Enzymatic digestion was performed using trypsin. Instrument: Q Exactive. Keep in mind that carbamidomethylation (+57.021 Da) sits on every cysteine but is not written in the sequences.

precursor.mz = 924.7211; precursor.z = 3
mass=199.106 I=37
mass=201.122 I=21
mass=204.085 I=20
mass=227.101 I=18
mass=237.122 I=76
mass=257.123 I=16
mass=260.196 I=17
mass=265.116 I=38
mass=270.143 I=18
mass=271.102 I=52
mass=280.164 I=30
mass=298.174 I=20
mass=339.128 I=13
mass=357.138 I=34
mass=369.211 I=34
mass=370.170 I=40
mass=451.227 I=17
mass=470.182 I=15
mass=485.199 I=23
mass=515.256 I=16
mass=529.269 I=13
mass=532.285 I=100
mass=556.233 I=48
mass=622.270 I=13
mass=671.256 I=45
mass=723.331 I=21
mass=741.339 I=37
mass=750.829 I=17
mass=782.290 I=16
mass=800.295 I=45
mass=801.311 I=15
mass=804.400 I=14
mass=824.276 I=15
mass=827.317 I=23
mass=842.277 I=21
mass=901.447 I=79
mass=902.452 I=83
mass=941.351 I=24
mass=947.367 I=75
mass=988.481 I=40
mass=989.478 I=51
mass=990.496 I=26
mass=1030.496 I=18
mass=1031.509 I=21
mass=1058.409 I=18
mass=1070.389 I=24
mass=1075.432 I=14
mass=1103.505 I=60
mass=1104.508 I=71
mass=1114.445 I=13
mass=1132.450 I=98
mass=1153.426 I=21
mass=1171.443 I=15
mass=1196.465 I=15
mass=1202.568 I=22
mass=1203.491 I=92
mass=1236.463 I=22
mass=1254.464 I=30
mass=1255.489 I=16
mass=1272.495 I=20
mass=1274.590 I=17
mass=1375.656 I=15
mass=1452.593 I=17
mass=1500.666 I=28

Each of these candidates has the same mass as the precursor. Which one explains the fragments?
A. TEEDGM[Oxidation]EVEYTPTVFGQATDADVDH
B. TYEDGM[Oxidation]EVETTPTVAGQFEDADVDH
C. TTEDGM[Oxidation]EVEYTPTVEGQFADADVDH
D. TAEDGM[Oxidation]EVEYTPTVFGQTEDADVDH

The answer is B. Matched b and y ions: 6 for A, 18 for B, 10 for C and 6 for D.

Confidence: 99%
Ion assignments: 199.106: internal TP | 201.122: internal TV | 237.122: a2 | 257.123: internal AGQ | 265.116: b2 | 271.102: y2 | 280.164: internal PTV-H2O | 298.174: internal PTV | 369.211: internal PTVA | 370.170: y3 | 485.199: y4 | 556.233: y5 | 671.256: y6 | 750.829: y14^2+ | 782.290: y7-H2O | 800.295: y7 | 824.276: b7-H2O | 842.277: b7 | 941.351: b8 | 947.367: y8 | 1058.409: y9-NH3 | 1070.389: b9 | 1075.432: y9 | 1114.445: y10-H2O | 1132.450: y10 | 1153.426: b10-H2O | 1171.443: b10 | 1203.491: y11 | 1254.464: b11-H2O | 1272.495: b11 | 1452.593: b13-H2O | 1500.666: y14